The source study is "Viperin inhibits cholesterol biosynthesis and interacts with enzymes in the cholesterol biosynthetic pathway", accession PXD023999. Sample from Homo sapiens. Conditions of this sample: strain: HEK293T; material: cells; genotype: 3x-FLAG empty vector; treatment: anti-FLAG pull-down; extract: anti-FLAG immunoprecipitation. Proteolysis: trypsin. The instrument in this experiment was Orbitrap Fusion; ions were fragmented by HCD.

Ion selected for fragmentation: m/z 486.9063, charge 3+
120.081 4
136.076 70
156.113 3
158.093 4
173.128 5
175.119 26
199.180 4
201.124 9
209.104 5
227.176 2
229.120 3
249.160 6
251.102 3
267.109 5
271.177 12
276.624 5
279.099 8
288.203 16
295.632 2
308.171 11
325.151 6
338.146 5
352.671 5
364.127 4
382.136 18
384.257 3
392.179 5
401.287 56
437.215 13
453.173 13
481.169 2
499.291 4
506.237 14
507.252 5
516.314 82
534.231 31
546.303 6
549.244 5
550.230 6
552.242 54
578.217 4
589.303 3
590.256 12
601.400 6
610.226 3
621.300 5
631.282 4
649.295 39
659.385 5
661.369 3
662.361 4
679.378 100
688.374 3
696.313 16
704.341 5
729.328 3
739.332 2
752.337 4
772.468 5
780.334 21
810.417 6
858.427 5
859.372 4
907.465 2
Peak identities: y(1) +R (175.119), y(2) +I (288.203), y(3) +I (401.287), y(4) +D (516.314), y(5) +Y (679.378), y(6) +M (810.417), y(7) +P (907.465), b(3) +VAH (308.171), b(4) +E (437.215), b(5) +D (552.242), b(5)^2 (276.624), b(6) +P (649.295), b(6)^2 (325.151), b(7) +M (780.334), y(1)-17 (158.093), y(2)-17 (271.177), y(3)-17 (384.257), y(4)-17 (499.291), y(5)-18 (661.369), b(5)-18 (534.231), b(6)-18 (631.282), a(6) (621.300), a(7) (752.337), II-28 internal (199.180), DI-28 internal (201.124), AH internal (209.104), II internal (227.176), DI internal (229.120), YD-28 internal (251.102), HE internal (267.109), YD internal (279.099), AHE internal (338.146), HED-18 internal (364.127), HED internal (382.136), YDI internal (392.179), AHED internal (453.173), imm Y (136.076)
Top candidate: VAHEDPMYDIIR 99%
Chemical formula: C64H99N17O20S
Calculated mass: 1457.6973 Da
Backbone bonds with an ion: 9 of 11
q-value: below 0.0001
Source protein: Retinitis pigmentosa 9 protein (RP9, Q8TA86)
Organism: Homo sapiens
Measured neutral mass: 1457.697 Da
Residues whose order the peaks leave open: V1-H3